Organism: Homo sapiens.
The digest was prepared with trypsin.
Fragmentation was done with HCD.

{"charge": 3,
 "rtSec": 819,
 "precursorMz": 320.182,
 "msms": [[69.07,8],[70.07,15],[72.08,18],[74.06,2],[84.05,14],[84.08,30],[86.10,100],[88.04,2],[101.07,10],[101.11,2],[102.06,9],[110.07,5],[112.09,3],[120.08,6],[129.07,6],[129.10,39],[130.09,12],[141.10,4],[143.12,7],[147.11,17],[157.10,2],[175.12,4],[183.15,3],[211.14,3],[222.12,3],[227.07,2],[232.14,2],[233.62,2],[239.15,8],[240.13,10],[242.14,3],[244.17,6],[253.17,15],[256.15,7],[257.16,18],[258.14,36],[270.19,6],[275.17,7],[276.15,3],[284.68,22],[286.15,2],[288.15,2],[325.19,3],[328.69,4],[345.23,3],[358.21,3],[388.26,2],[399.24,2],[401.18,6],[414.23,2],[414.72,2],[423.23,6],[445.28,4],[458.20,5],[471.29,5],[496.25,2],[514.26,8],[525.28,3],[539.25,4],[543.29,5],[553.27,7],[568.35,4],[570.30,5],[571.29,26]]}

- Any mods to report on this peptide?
  No reportable modification.

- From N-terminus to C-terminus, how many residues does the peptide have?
  8 amino acid residues.

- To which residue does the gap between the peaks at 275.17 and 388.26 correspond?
  The distance between the peaks is 113.09, which fits the residue mass of leucine or isoleucine (L/I), 113.08.

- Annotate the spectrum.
  147.11 y1 +K; 74.06 y1^2; 275.17 y2 +Q; 388.26 y3 +I; 445.28 y4 +G; 423.23 y7^2 +RED; 270.19 b2 +LR; 399.24 b3 +E; 514.26 b4 +D; 571.29 b5 +G; 286.15 b5^2; 129.10 y1-H2O; 130.09 y1-NH3; 257.16 y2-H2O; 258.14 y2-NH3; 414.23 y7-H2O^2; 414.72 y7-NH3^2; 253.17 b2-NH3; 496.25 b4-H2O; 553.27 b5-H2O; 543.29 a5; 401.18 internal RED; 458.20 internal REDG; 84.05 Imm-E-H2O; 84.08 Imm-K-NH3; 86.10 Imm-L/I; 88.04 Imm-D; 101.07 Imm-Q; 101.11 Imm-K; 102.06 Imm-E; 112.09 Imm-R-NH3

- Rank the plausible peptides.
  LREDGIQK (near certain, 99%)

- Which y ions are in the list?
  y1, y2, y3, y4 and y7.

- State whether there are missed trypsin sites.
  Uncut after R2; total 1.